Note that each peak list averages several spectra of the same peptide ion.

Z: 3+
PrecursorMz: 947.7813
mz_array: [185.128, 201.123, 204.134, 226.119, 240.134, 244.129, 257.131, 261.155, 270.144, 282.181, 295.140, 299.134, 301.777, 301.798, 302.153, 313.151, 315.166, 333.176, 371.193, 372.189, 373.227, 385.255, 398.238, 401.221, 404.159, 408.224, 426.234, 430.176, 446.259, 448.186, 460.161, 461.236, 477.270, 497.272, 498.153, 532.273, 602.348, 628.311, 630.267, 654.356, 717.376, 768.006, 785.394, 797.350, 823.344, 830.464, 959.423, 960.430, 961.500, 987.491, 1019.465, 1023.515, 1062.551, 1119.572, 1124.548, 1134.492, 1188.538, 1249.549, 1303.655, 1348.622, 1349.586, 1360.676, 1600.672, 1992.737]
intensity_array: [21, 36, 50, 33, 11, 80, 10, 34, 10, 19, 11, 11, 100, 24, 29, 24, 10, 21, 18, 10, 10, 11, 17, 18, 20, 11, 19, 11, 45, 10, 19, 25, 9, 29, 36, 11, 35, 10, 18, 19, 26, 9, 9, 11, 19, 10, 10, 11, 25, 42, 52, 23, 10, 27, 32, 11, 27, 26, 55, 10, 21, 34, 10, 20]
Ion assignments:
y(2) +GK: 204.134
y(3) +E: 333.176
y(4) +L: 446.259
y(6) +GV: 602.348
y(7) +D: 717.376
y(8) +L: 830.464
y(9) +M: 961.500
y(10) +T: 1062.551
y(11) +G: 1119.572
y(13) +PS: 1303.655
y(14) +G: 1360.676
b(4)^2: 313.151
y(3)-18: 315.166
internal GPSG: 299.134
Possible peptides: {"RY(+79.97)PKIQFS(+79.97)LSTGPSGTMLDGVLEGK": "45%", "RY(+79.97)PKIQFSLS(+79.97)TGPSGTMLDGVLEGK": "25%", "RYPKIQFS(+79.97)LS(+79.97)TGPSGTMLDGVLEGK": "10%", "RY(+79.97)PKIQFSLST(+79.97)GPSGTMLDGVLEGK": "10%"}
Same sequence; the site is what is uncertain.

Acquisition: Organism of origin: Escherichia coli. The spectra were recorded with HCD fragmentation.